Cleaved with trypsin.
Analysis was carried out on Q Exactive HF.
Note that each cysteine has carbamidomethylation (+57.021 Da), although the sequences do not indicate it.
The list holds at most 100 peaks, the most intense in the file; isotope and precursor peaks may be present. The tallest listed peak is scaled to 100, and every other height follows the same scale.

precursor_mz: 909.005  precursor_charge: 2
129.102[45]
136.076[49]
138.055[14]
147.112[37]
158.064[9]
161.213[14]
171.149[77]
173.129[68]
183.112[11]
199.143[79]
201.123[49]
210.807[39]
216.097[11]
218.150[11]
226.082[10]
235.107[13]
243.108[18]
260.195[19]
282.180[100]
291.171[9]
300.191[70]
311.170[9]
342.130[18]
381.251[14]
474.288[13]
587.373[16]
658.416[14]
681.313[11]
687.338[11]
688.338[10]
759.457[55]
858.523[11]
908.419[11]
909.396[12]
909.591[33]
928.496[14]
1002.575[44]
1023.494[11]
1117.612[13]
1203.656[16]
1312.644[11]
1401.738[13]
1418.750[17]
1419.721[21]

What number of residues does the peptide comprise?
A total of 18 residues.

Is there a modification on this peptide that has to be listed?
No, nothing to report.

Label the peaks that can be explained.
y1-H2O (129.102), y1 (147.112), a2 (171.149), int. VT-CO (173.129), int. VT-H2O (183.112), b2 (199.143), int. VT (201.123), int. TN (216.097), y2 (260.195), b3-H2O (282.180), b3 (300.191), b4-H2O (381.251), y4 (474.288), y5 (587.373), y6 (658.416), y7 (759.457), y8 (858.523), y10 (1002.575), y12 (1203.656), y14 (1418.750)

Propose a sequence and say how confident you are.
VVTVTNSNGSVTALDVLK
Assignment confidence: near certain
Could also be: none

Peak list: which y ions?
y1, y2, y4, y5, y6, y7, y8, y10, y12 and y14.

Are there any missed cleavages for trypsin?
Count: 0.